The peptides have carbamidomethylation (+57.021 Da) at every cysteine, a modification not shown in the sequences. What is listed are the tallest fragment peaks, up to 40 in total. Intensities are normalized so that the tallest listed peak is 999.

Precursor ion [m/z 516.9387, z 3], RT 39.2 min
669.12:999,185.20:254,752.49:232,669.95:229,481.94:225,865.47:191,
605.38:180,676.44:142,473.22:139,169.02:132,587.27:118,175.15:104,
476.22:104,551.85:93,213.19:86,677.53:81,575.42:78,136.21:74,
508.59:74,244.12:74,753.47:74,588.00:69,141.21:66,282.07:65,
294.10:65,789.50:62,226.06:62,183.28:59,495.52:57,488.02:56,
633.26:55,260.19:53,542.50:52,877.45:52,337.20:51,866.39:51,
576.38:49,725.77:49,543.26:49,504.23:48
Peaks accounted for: immonium Y at 136.21 | y1 at 175.15 | a2 at 185.20 | b2 at 213.19 | y9²⁺ at 551.85 | y10²⁺ at 587.27 | b6 at 633.26 | y11²⁺ at 669.12 | b8 at 877.45
Rank 1: VIYAEGEDERVLR (prob. 99%)
Molecular formula: C67H109N19O23
Monoisotopic mass: 1547.7944 Da
Precursor mass error: -0.1 ppm
Matched intensity: 39%

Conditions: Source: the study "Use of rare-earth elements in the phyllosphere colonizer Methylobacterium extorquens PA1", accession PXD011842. The sample is from Methylorubrum extorquens PA1. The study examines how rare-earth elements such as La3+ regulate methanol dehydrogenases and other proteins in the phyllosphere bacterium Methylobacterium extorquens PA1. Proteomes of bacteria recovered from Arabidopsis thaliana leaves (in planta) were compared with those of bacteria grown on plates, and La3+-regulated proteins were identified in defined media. Sample conditions: strain: PA1; material: bacterial cells. The proteins were cleaved with trypsin. Instrument: Orbitrap Fusion (fragmentation by HCD). The fragment scans are low resolution (about ±0.5 m/z).